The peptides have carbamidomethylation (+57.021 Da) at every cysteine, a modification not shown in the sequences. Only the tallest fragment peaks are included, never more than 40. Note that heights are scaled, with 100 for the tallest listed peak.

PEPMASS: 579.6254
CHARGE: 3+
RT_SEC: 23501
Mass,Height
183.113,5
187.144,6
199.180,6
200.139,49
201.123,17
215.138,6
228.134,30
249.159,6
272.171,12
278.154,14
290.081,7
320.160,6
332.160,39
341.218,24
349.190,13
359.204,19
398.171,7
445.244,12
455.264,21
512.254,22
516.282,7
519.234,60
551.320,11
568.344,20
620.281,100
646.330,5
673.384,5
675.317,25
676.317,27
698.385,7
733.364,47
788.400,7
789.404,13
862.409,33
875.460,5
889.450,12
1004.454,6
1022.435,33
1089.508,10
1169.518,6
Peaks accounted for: 187.144 internal LT-28, 200.139 a2, 215.138 internal LT, 228.134 b2, 272.171 y2, 290.081 internal CE, 341.218 b3, 359.204 y3, 455.264 b4, 519.234 y4, 551.320 b5-17, 568.344 b5, 620.281 y5, 698.385 b6-17, 733.364 y6, 862.409 y7, 1022.435 y8, 1169.518 y9
Proposed sequence: NLLNLFCELTCSPR
Confidence: firm
Molecular formula: C74H121N21O23S2
Intensity explained: 65%
Cleavages seen: 11 of 13
Measured neutral mass: 1735.854 Da
Order taken from the database: N1-L2, P13-R14

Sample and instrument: In terms of species, the sample is from Homo sapiens. Which fragmentation method? HCD.